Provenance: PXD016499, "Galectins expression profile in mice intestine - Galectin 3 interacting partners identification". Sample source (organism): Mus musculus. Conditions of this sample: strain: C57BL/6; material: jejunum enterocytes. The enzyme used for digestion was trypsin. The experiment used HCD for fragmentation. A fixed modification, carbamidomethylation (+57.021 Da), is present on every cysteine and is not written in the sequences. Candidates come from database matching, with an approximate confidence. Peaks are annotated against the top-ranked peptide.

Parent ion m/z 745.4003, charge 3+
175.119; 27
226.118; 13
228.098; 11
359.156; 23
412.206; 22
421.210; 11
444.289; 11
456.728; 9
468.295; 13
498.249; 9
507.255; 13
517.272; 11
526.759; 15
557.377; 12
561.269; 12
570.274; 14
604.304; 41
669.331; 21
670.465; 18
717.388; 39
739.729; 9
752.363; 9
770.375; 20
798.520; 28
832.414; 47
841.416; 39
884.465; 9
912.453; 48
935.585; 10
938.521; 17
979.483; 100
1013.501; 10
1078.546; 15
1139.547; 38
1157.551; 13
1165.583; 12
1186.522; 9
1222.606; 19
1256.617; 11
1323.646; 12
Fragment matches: 175.12 (y1+ +R), 444.29 (y4+ +VVA), 557.38 (y5+ +L), 670.47 (y6+ +L), 798.52 (y7+ +Q), 935.59 (y8+ +H), 468.30 (y8++), 938.52 (y17++), 359.16 (b3+ +KDD), 1186.52 (b11+), 717.39 (y13-NH3++), 226.12 (b2-H2O+), 739.73 (prec-NH3+++)
ID: KDDPQSITADDLHQLLVVAR - highly likely, 90%
Mass error: +3.9 ppm | Bond coverage: 8 of 19 | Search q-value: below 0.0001 | Source protein: Mini-chromosome maintenance complex-binding protein (Mcmbp, Q8R3C0) | Residues: 582-601